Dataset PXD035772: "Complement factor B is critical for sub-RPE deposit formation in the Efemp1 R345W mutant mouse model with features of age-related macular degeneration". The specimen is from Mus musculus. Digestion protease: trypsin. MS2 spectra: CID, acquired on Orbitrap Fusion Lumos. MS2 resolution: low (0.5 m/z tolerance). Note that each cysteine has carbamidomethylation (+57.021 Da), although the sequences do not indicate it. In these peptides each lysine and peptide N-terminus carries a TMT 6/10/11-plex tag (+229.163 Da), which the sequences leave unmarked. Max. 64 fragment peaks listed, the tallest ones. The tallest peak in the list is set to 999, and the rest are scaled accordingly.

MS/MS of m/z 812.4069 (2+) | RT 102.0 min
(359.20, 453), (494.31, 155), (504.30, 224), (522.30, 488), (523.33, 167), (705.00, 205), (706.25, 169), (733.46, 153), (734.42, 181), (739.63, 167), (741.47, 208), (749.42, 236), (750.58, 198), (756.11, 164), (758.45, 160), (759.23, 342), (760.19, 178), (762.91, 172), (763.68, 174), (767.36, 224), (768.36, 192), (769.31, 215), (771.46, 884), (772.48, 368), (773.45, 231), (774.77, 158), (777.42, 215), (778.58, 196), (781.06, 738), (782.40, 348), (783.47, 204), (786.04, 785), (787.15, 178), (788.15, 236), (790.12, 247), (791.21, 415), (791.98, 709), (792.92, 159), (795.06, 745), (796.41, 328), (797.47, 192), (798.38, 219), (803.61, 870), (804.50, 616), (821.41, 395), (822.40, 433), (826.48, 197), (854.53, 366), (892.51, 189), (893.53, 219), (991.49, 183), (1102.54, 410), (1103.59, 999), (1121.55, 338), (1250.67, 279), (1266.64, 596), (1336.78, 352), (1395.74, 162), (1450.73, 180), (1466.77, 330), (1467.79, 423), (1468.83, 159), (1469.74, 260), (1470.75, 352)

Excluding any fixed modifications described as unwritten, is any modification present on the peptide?
No, none.

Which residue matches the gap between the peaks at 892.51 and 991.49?
The match is valine (V): gap 98.98, residue mass 99.07.

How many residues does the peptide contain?
The peptide has 12 residues.

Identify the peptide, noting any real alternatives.
EYPSDAVEEVTR
How sure: 99%
Close rivals: none close

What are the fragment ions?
{"1102.54": "y10+", "359.20": "b1+", "522.30": "b2+", "706.25": "b4+", "821.41": "b5+", "892.51": "b6+", "991.49": "b7+", "494.31": "a2+", "504.30": "y4+ or b2-H2O+", "803.61": "precursor-H2O++", "523.33": "b2+ iso1"}

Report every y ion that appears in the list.
y10.